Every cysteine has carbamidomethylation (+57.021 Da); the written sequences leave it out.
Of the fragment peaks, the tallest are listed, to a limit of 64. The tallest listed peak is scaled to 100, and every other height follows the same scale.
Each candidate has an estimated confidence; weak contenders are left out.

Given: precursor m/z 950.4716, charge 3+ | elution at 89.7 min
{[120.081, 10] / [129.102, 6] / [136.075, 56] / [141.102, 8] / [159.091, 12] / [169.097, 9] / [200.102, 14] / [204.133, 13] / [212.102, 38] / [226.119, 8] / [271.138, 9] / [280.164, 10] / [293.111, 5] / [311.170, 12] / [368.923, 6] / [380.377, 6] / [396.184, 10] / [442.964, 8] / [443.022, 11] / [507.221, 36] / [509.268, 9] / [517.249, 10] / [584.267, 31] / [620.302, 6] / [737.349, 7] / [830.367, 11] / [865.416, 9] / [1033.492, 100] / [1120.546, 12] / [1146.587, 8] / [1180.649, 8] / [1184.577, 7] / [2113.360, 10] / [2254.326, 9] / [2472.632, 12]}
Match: SGEPNVPTVFEYLAQALPAGSTIGMDGK
Assignment confidence: high
Alternative assignments: none found
Mods: none | Elemental formula: C126H197N31O42S | Mass error: -0.8 ppm | Bonds covered: 7 of 27 | Protein match: Xaa-Pro aminopeptidase (HMPREF9195_01675, A0AA87NM14) | Observed mass: 2848.393 Da
Assigned peaks:
120.081 → F immonium
129.102 → y1-H2O
136.075 → Y immonium
141.102 → internal PA-CO
169.097 → internal PA
200.102 → internal AQ
204.133 → y2
212.102 → internal PN
226.119 → internal PAG
271.138 → internal AQA
293.111 → internal EY
311.170 → internal PNV
396.184 → y8-NH3²⁺
507.221 → y5
509.268 → internal PNVPT
517.249 → y11²⁺
584.267 → b6
620.302 → y6
737.349 → internal PTVFEY
865.416 → y9
1033.492 → y11
1146.587 → y12

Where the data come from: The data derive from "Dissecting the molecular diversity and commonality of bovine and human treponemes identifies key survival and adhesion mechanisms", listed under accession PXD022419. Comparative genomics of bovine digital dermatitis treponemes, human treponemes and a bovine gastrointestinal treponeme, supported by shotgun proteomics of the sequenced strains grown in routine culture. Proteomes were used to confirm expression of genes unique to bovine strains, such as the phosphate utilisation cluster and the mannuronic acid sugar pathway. Peptides were generated by digestion with trypsin. The mass spectrometer used for acquisition was Q Exactive.